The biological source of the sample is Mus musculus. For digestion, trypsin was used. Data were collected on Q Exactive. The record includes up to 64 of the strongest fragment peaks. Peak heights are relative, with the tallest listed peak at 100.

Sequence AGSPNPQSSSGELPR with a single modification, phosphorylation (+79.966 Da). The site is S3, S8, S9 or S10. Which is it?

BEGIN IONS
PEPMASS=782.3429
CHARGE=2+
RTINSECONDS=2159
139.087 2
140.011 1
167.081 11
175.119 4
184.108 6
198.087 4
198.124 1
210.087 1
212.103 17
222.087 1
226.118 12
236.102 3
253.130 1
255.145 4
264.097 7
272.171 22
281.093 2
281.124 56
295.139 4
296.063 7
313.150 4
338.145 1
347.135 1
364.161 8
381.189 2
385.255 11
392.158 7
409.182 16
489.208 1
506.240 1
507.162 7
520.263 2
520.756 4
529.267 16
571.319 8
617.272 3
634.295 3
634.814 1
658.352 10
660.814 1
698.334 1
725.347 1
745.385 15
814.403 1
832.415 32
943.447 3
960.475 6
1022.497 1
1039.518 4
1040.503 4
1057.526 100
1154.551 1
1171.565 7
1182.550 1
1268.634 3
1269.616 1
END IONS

Placement on S3 fits y10++ at 529.267, y8 at 832.415 and y10 at 1057.526; placement on S8 does not. S3 accounts for y10++ at 529.267, y8 at 832.415 and y10 at 1057.526, which S9 cannot do. Agreement with y10++ at 529.267, y8 at 832.415 and y10 at 1057.526 is found for S3 but not for S10. The site is S3, and the peptide is written AGS[+79.9663]PNPQSSSGELPR.

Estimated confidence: near certain
Assignments:
- 175.119: y1
- 184.108: internal-PN-CO
- 198.087: b3-H3PO4
- 198.124: internal-PQ-CO
- 212.103: internal-PN
- 226.118: internal-PQ
- 255.145: y2-NH3
- 272.171: y2
- 295.139: b4-H3PO4
- 296.063: b3
- 313.150: internal-PQS
- 385.255: y3
- 409.182: b5-H3PO4
- 506.240: b6-H3PO4
- 507.162: b5
- 520.263: y10-H2O++
- 520.756: y10-NH3++
- 529.267: y10++
- 571.319: y5
- 634.295: b7-H3PO4
- 634.814: y12++
- 658.352: y6
- 745.385: y7
- 814.403: y8-H2O
- 832.415: y8
- 943.447: y9-NH3
- 960.475: y9
- 1039.518: y10-H2O
- 1040.503: y10-NH3
- 1057.526: y10
- 1154.551: y11-NH3
- 1171.565: y11